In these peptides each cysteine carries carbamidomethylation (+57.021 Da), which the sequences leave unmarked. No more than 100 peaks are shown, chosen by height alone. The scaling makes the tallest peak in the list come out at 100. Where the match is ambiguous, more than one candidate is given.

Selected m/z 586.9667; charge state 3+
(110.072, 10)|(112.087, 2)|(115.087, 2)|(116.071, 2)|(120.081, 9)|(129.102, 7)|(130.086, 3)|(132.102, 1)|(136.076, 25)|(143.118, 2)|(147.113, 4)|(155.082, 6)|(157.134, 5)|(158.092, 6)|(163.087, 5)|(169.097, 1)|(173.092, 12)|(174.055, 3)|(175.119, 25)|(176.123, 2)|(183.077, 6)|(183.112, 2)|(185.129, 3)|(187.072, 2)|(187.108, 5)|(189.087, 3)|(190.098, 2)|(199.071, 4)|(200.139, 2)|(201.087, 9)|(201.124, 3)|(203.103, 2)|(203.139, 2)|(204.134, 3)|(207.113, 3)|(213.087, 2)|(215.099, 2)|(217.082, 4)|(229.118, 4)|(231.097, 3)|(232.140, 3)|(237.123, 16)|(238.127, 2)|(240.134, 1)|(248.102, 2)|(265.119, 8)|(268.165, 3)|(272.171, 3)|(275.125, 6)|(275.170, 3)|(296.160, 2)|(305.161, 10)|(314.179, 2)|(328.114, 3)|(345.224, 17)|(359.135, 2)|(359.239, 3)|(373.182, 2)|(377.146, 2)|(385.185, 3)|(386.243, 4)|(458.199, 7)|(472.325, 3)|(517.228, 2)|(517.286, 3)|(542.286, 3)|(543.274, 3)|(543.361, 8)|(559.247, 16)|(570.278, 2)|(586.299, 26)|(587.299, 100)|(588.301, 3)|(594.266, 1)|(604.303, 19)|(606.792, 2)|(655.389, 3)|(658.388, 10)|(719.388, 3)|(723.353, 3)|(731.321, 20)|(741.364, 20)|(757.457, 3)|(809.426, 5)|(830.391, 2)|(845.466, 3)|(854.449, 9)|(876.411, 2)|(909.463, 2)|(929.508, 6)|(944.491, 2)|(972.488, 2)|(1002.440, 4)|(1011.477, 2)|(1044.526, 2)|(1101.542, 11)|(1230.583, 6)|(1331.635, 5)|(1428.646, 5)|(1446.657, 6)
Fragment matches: 110.072 = immonium H, 112.087 = immonium R-NH3, 158.092 = y1-NH3, 175.119 = y1, 176.123 = y1 isotope, 275.125 = b2, 359.239 = y3, 472.325 = y4, 517.228 = b5, 543.361 = y5, 658.388 = y6, 731.321 = b7, 757.457 = y7, 830.391 = b8, 929.508 = y9, 1002.440 = b10
Suggested sequence: HHQGGVDVGDVDALALR
Chance of being right: 0.99
Other contenders: none close
Chemical formula: C74H119N25O25
Share of listed intensity explained: 18%
Bond coverage: 10 of 16
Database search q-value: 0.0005
Residues the ladder does not order: Q3-G5, V6-D7, G9-D10, A15-L16

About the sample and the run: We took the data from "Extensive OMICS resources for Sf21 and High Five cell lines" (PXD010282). Species in the dataset: Spodoptera frugiperda and Trichoplusia ni. Sample details: strain: Sf21; material: cells; extract: tryptic peptides, high pH reversed-phase prefractionated; method: MaxQuant Andromeda peak list, HCD FTMS. Digestion of the proteins employed trypsin. The software merged each recognised isotope cluster into one peak at charge 1.